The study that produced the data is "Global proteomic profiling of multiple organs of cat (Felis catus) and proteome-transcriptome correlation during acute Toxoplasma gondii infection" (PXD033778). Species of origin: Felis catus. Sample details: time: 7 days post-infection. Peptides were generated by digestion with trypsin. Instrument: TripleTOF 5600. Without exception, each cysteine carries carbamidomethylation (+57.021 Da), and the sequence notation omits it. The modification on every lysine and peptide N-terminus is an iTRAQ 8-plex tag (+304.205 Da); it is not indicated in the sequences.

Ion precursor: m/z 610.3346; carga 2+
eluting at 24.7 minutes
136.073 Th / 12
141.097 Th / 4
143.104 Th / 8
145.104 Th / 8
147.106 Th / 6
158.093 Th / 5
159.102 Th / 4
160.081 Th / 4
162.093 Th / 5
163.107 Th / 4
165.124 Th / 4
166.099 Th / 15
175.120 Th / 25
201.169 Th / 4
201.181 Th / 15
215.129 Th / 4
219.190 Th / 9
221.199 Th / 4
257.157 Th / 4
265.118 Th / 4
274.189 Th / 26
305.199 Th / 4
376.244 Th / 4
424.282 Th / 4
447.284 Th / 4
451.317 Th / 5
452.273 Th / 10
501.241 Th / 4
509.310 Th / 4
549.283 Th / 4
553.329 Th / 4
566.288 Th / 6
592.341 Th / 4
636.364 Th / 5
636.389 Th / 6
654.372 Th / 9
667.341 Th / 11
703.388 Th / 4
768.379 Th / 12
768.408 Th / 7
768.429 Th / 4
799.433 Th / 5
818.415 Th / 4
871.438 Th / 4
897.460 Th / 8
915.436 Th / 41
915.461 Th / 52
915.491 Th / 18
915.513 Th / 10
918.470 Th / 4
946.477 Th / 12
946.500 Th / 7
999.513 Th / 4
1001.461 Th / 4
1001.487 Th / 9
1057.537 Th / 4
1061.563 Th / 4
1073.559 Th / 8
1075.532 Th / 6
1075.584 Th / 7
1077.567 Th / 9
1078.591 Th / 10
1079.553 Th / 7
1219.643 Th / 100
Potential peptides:
  FTTYEVR [secure, 99%]
Modified residues: only the fixed ones | Formula: C49[13C]7H86N13[15N]O16 | Explained intensity: 24% | Cleavages seen: 5 of 6 | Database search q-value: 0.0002 | Protein's organism: Felis catus
Assignments:
  136.073 Y immonium
  158.093 y1-17
  175.120 y1
  257.157 y2-17
  274.189 y2
  424.282 a1
  452.273 b1
  553.329 b2
  566.288 y4
  636.364 b3-18
  654.372 b3
  667.341 y5
  768.379 y6
  799.433 b4-18
  946.477 b5